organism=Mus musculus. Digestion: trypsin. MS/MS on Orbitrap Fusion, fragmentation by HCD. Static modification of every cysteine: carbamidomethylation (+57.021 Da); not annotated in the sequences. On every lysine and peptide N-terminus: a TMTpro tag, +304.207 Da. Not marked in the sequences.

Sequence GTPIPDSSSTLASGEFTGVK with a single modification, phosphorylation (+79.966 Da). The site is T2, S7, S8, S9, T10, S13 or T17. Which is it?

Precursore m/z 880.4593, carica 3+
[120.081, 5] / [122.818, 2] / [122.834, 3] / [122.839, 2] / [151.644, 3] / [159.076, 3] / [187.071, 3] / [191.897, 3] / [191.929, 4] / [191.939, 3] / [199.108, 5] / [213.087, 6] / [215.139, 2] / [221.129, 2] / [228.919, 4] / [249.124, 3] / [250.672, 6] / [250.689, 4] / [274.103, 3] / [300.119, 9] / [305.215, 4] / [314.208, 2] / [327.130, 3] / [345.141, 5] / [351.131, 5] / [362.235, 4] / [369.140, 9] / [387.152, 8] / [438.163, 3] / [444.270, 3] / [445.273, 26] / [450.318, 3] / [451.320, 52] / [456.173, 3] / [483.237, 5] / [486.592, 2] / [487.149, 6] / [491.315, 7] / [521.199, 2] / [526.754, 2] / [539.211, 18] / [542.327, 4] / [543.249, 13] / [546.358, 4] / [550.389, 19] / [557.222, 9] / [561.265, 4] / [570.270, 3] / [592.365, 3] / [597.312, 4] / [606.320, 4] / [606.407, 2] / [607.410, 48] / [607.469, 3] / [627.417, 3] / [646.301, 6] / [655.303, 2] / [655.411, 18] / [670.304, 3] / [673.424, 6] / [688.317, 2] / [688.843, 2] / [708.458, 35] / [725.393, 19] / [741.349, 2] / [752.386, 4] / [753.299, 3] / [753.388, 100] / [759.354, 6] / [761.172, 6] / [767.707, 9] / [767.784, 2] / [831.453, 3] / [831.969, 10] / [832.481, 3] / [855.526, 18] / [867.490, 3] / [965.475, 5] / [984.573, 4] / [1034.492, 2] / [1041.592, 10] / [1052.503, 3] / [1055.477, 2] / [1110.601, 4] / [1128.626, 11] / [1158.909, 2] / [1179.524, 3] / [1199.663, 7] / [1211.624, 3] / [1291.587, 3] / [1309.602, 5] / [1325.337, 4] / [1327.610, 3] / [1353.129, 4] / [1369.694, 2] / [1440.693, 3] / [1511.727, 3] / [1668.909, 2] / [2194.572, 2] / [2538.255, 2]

The site is T2, that is, GT[Phospho]PIPDSSSTLASGEFTGVK. A fit to b2+ at 543.249, b4+ at 753.388 and b6+ at 965.475 is obtained with T2 and not with S7. The modification must be on T2, not on S8, to fit b2+ at 543.249, b4+ at 753.388 and b6+ at 965.475. On the basis of b2+ at 543.249, b4+ at 753.388 and b6+ at 965.475, the site that fits is T2, not S9.

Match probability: 99%
Annotation: y1+ (451.320), y2+ (550.389), y3+ (607.410), y4+ (708.458), y5+ (855.526), y6+ (984.573), y7+ (1041.592), y8+ (1128.626), y9+ (1199.663), b1+ (362.235), b2+ (543.249), b4+ (753.388), b6+ (965.475), b7+ (1052.503), b10+ (1327.610), b11+ (1440.693), b12+ (1511.727), y8-H2O+ (1110.601), b2-H3PO4+ (445.273), b3-H3PO4+ (542.327), b4-H3PO4+ (655.411), b6-H3PO4+ (867.490), b7-H2O+ (1034.492), b10-H2O+ (1309.602), a4+ (725.393), internal AS (159.076), internal GE (187.071), internal PD (213.087), internal TL (215.139), internal FT-CO (221.129), internal FT (249.124), internal SGE (274.103), internal PDS (300.119), internal ASGE (345.141), internal PDSS (387.152), immonium F (120.081), intact tag (305.215)